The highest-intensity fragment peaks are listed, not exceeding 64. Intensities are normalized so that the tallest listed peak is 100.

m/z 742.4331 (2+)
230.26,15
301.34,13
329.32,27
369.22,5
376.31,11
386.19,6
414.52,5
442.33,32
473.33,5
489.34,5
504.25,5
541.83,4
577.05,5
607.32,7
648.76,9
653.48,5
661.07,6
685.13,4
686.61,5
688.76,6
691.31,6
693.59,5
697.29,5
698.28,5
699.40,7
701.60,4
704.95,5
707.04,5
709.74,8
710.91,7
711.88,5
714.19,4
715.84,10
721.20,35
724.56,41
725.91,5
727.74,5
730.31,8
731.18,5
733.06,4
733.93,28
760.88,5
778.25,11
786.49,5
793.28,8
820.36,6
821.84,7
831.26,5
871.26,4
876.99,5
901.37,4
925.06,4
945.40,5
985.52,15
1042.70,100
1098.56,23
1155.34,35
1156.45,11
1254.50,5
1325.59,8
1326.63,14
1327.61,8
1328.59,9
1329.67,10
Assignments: 386.19 = y3, 945.40 = y8, 473.33 = y8^2, 1042.70 = y9, 1155.34 = y10, 329.32 = b1, 442.33 = b2, 653.48 = b4, 724.56 = b5, 985.52 = b7, 1098.56 = b8, 369.22 = y3-17, 301.34 = a1, 414.52 = a2, 1156.45 = y10 iso1
Peptide: [TMT6plex]-VLPNAFNIPNR
Conf.: near certain
Chemical formula: C65[13C]4H111N18[15N]O17
Mass error: +0.4 ppm
Intensity explained: 47%
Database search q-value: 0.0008
From protein: DmX-like protein 2 (DMXL2, Q8TDJ6)
Residues: 3021-3031
Protein's organism: Homo sapiens
Precursor neutral mass: 1482.852 Da
Order not fixed by the main ion series: F6-N7, P9-R11

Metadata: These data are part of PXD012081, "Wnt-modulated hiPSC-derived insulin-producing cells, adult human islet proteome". The sample originates from Homo sapiens. Sample details: run type: fraction series; material: hiPSC-derived pancreatic endocrine cells and adult pancreatic islets (mixed in TMT pool); extract: basic pH reversed-phase peptide fraction. The enzyme used for digestion was trypsin. Fragmentation: CID; instrument: Orbitrap Fusion. The fragment scans are low resolution (about ±0.5 m/z).